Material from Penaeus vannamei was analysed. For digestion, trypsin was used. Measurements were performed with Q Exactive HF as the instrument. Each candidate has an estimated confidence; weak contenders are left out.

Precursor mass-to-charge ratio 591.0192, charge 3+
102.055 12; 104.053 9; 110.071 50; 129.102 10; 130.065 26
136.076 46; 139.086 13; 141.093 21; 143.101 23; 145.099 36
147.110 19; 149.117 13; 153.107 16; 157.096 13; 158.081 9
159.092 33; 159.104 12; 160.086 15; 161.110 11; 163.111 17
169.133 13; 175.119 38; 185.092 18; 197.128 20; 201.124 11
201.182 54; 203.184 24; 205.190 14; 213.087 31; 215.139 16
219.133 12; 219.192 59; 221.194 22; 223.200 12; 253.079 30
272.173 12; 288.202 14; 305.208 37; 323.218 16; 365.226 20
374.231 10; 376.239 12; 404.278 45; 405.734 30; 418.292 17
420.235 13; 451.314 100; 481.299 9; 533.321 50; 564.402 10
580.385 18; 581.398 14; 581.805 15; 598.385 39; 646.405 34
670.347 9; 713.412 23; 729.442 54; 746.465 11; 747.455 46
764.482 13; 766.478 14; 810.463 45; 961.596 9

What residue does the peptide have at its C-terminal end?
Residue: lysine (K).

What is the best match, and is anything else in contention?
{"(itraq8)-VELTITPDFK(itraq8)": 0.99}

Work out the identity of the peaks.
immonium E: 102.055
b1: 404.278
y4(2+): 405.734
y1: 451.314
b2: 533.321
y2: 598.385
b3: 646.405
y3: 713.412
b4-H2O: 729.442
b4: 747.455
y4: 810.463
b6: 961.596

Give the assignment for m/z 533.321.
The signal at m/z 533.321 corresponds to b2, namely the first 2 residues (VE), charge 1+.